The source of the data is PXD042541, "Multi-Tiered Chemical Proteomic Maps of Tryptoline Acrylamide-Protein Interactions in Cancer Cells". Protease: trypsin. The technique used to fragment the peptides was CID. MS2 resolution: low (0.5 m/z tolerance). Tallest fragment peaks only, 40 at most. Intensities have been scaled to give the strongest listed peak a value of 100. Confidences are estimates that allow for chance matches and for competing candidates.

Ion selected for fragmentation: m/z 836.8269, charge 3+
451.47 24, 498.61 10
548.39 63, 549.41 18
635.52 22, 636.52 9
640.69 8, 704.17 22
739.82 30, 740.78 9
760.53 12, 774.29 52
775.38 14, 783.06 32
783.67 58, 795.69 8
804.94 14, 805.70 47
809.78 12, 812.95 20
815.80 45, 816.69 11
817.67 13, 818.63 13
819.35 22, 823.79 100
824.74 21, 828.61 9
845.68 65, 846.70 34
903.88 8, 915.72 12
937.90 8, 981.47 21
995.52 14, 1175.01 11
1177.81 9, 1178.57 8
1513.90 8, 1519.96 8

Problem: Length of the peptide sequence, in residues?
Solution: 15 residues in total.

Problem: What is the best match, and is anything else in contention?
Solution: [+304.2071]-EK[+304.2071]EPGEQASVPLSPK[+304.2071] (99%)

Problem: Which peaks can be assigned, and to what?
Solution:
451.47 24 y1, 498.61 10 b3^2+
548.39 63 y2, 549.41 18 y2 isotope
635.52 22 y3, 636.52 9 y3 isotope
640.69 8 ?, 704.17 22 b7^2+
739.82 30 b8^2+, 740.78 9 ?
760.53 12 ?, 774.29 52 b9-H2O^2+
775.38 14 ?, 783.06 32 b9^2+
783.67 58 ?, 795.69 8 ?
804.94 14 ?, 805.70 47 ?
809.78 12 ?, 812.95 20 ?
815.80 45 ?, 816.69 11 ?
817.67 13 ?, 818.63 13 ?
819.35 22 ?, 823.79 100 b10-H2O^2+
824.74 21 ?, 828.61 9 y5-NH3
845.68 65 y5, 846.70 34 y5 isotope
903.88 8 ?, 915.72 12 ?
937.90 8 b12^2+, 981.47 21 b13^2+
995.52 14 ?, 1175.01 11 ?
1177.81 9 ?, 1178.57 8 ?
1513.90 8 y12, 1519.96 8 ?